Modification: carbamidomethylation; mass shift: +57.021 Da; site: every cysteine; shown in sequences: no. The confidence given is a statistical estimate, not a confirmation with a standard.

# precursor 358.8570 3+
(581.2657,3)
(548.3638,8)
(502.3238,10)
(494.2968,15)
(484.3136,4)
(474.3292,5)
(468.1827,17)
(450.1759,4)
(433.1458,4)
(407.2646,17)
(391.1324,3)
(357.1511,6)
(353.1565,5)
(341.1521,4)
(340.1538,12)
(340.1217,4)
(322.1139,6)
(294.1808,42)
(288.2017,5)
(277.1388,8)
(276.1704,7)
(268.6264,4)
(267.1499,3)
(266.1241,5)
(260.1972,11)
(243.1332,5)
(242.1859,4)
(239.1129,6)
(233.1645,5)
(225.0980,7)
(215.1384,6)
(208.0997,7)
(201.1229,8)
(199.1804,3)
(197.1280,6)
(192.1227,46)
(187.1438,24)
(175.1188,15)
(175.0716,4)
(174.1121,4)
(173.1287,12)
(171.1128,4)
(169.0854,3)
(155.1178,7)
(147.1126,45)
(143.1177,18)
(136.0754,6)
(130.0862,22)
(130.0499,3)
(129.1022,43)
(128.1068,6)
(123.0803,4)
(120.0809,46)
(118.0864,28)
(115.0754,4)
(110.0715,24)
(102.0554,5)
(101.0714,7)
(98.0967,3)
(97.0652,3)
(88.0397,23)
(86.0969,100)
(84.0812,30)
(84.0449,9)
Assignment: DSHQISIFK (prob. 0.99)
Modifications: none
Elemental formula: C48H75N13O15
Theoretical neutral mass: 1073.5506 Da
Share of listed intensity explained: 62%
Precursor neutral mass: 1073.549 Da
Stretches of unproven order: D1-H3
Fragment assignments:
- imm. L/I, 86.10
- imm. F, 120.08
- y1, 147.11
- y1-H2O, 129.10
- y2, 294.18
- imm. K-NH3, 84.08
- imm. H, 110.07
- a1, 88.04
- y1-NH3, 130.09
- b4, 468.18
- y3, 407.26
- y4, 494.30
- internal-IS-CO, 173.13
- imm. Q-NH3, 84.04
- internal-IS, 201.12
- internal-SH, 225.10
- y2-H2O, 276.17
- imm. Q, 101.07
- b3-H2O, 322.11
- internal-SHQ, 353.16
- internal-HQ, 266.12
- b3, 340.12
- a2, 175.07
- b4-H2O, 450.18
- b5, 581.27

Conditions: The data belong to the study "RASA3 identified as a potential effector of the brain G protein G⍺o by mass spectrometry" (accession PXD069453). Derived from Mus musculus. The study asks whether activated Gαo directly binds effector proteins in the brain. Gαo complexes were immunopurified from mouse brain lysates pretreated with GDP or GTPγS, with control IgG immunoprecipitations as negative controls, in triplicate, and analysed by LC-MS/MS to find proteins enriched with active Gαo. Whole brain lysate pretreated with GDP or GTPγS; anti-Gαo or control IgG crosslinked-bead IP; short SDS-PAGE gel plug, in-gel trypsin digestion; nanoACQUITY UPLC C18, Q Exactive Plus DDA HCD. Sample conditions: material: whole brain lysate immunoprecipitate; treatment: anti-Gαo IP, GDP; dose: 100 µM nucleotide; extract: gel plug in-gel tryptic digest. Protein digestion was performed with trypsin. Fragmentation by HCD; spectra measured on Q Exactive Plus.